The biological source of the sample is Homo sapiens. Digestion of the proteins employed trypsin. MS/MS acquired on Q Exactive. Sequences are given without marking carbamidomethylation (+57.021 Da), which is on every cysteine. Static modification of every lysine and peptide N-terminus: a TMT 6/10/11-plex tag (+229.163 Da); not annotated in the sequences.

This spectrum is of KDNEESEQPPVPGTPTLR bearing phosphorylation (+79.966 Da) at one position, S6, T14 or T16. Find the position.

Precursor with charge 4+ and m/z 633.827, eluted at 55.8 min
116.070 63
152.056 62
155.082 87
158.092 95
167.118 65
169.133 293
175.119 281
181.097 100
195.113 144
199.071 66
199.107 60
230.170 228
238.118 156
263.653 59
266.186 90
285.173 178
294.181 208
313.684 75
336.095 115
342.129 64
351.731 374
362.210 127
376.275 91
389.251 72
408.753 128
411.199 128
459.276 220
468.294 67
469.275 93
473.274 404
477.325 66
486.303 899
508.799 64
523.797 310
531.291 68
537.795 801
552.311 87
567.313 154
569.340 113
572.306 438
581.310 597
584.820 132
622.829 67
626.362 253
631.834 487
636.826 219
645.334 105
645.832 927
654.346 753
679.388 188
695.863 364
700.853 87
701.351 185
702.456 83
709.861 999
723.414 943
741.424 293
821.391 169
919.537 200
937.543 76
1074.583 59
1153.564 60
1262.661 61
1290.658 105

Site assignment: T14 (KDNEESEQPPVPGT(+79.97)PTLR). Fits T14, not T16: y3 at 389.251 and y4 at 486.303. b6++ at 581.310, b7++ at 645.832 and b8++ at 709.861: consistent with T14, not with S6.

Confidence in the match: 0.99
Labelled peaks: 709.861 = b8++, 723.414 = y7-H3PO4, 645.832 = b7++, 486.303 = y4, 537.795 = b5++, 581.310 = b6++, 572.306 = b6-H2O++, 473.274 = b4++, 351.731 = b2++, 175.119 = y1, 626.362 = y6-H3PO4, 230.170 = intact tag, 636.826 = b7-H2O++, 294.181 = internal PPV, 919.537 = y9-H3PO4, 701.351 = b8-NH3++, 285.173 = y5-H3PO4++, 821.391 = y7, 195.113 = internal PP, 411.199 = y7++, 408.753 = b3++, 362.210 = y7-H3PO4++, 336.095 = internal PGT(+79.97), 569.340 = y5-H3PO4, 1290.658 = b7, 181.097 = internal PT-H2O, 158.092 = y1-NH3, 469.275 = y4-NH3, 700.853 = b8-H2O++, 155.082 = internal PG, 702.456 = b2, 313.684 = y6-H3PO4++, 389.251 = y3, 468.294 = y4-H2O, 167.118 = internal PP-CO, 508.799 = y10-H3PO4++, 1262.661 = a7, 199.107 = internal PT, 1074.583 = b5